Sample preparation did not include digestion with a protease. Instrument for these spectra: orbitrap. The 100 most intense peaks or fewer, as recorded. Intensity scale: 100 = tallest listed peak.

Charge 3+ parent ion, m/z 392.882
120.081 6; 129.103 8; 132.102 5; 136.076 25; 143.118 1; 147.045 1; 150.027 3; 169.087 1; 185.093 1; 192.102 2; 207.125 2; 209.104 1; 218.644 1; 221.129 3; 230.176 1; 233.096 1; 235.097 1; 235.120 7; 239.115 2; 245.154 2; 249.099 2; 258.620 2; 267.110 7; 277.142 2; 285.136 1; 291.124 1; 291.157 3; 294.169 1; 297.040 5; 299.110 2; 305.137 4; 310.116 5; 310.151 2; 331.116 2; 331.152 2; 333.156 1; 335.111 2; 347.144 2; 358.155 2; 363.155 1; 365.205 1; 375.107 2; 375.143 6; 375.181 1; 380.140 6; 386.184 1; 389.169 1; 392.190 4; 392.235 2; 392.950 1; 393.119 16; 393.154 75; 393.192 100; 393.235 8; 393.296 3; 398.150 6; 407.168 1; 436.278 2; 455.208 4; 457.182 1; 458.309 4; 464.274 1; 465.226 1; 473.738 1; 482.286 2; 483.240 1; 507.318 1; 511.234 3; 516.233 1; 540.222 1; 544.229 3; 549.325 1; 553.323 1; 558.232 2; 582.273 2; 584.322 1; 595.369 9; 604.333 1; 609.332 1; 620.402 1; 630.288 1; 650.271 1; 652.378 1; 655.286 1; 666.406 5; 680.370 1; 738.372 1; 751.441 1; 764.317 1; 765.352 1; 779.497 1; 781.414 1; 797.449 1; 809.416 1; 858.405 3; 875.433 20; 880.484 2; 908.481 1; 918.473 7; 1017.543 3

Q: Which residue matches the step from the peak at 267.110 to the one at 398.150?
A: The distance between the peaks is 131.040, which fits the residue mass of methionine (M), 131.040.

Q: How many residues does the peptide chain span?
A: The peptide is 10 residues long.

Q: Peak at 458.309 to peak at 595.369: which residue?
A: Delta = 137.060; match: histidine (H) (residue mass 137.059).

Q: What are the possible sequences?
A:
- HEMLAHRAVL, probability 99%

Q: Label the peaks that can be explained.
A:
y1 132.102
a2 239.115
b2-H2O 249.099
b2 267.110
int. AHR 365.205
b3-H2O 380.140
b3 398.150
y4 458.309
int. HRAV 464.274
b8-NH3^2 465.226
b8^2 473.738
a4 483.240
b4 511.234
b5 582.273
y5 595.369
y6 666.406
y7 779.497
b7-NH3 858.405
b7 875.433

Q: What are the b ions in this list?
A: b2, b3, b4, b5, b7 and b8.

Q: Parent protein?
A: Influenza virus NS1A-binding protein (IVNS1ABP, Q9Y6Y0), residues 41 to 50.

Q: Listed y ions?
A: y1, y4, y5, y6 and y7.

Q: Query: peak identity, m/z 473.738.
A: The annotation at m/z 473.738 is b8^2, which stands for the first 8 residues (HEMLAHRA), charge 2+.